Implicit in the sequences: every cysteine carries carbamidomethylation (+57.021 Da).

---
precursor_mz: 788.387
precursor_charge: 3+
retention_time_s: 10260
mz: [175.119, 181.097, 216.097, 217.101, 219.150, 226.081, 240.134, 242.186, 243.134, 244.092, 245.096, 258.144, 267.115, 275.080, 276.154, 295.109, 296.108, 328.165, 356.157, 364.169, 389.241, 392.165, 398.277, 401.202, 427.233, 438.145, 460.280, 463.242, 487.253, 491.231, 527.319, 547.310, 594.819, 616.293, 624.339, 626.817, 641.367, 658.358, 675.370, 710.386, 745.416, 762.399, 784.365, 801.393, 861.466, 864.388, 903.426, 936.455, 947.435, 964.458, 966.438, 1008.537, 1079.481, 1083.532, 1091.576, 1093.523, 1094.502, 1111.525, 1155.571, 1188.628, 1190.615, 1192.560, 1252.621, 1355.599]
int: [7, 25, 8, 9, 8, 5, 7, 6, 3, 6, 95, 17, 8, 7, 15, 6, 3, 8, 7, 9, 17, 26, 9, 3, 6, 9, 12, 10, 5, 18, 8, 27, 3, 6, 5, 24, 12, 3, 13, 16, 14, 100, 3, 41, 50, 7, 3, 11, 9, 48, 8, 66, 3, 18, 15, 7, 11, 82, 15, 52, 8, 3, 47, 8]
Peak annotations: y_2 276.15, y_3 389.24, y_4 460.28, y_5 547.31, y_6 675.37, y_7 762.40, y_8 861.47, y_9 1008.54, y_10 1155.57, y_11 1252.62, y_11++ 626.82, b_2 242.19, b_4 398.28, b_5 527.32, b_6 641.37, b_7 801.39, b_7++ 401.20, b_8 964.46, b_9 1111.53, b_11 1355.60, y_2-H2O 258.14, y_10-CH4SO 1091.58, y_11-CH4SO 1188.63, y_11-CH4SO++ 594.82, b_6-NH3 624.34, b_7-NH3 784.37, b_8-NH3 947.44, b_9-H2O 1093.52, b_9-NH3 1094.50, a_9 1083.53, int SQ 216.10, int PM[Oxidation]-CO 217.10, int EN-H2O 226.08, int LE 243.13, int EN 244.09, int PM[Oxidation] 245.10, int M[Oxidation]F-CO 267.12, int NC 275.08, int M[Oxidation]F 295.11, int FPM[Oxidation] 392.17, int NCY 438.15, int PM[Oxidation]FV 491.23
Match: KLGVENCYFPM[Oxidation]FVSQSALEK (prob. 99%)
Modified residues: oxidation on M11
Chemical formula: C106H163N25O32S2
Explained intensity: 84%
Precursor neutral mass: 2362.139 Da

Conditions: The origin of the sample is Homo sapiens. Experimental condition: material: cell line; strain: JHOS4. Enzyme: trypsin. For these spectra the fragmentation method was HCD.